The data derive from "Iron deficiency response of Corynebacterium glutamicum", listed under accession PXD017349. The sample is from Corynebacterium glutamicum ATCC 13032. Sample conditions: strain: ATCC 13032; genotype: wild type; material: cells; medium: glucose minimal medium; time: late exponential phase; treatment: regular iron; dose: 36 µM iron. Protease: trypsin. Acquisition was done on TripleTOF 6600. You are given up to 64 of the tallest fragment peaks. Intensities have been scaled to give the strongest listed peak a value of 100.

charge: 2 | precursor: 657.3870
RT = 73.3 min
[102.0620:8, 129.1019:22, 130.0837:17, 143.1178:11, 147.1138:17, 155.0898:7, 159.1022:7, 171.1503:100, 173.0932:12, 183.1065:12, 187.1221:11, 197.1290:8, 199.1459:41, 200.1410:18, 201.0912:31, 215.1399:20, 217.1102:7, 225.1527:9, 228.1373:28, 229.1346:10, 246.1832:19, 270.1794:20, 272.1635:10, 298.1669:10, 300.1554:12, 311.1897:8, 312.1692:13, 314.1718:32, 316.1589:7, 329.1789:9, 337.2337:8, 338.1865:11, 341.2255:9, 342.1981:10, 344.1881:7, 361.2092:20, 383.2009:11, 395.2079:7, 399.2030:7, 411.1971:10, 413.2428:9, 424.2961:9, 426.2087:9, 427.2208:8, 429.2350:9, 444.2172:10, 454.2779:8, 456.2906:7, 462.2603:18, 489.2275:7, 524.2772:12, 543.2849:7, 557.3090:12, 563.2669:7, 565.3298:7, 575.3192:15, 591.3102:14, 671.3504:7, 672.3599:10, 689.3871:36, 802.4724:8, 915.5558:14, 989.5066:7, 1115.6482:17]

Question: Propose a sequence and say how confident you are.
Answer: VVAELINLTDVK (0.99)

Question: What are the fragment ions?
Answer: y1+ (147.1138) | y2+ (246.1832) | y3+ (361.2092) | y4+ (462.2603) | y6+ (689.3871) | y7+ (802.4724) | y8+ (915.5558) | y10+ (1115.6482) | b2+ (199.1459) | b3+ (270.1794) | y1-H2O+ (129.1019) | y3-NH3+ (344.1881) | y6-NH3+ (672.3599) | a2+ (171.1503) | int VAE (300.1554) | int AEL (314.1718) | int VAEL (413.2428) | int LTDV (429.2350)

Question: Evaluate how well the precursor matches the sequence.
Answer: The theoretical m/z is 657.3874, which gives an error of -0.6 ppm.

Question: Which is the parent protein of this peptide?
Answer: Fumarate hydratase class II (fumC, Q8NRN8), residues 245 to 256.

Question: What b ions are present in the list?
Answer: b2 and b3.

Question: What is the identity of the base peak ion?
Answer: m/z 171.1503 corresponds to a2+, i.e. the first 2 residues (VV), charge 1+, minus CO.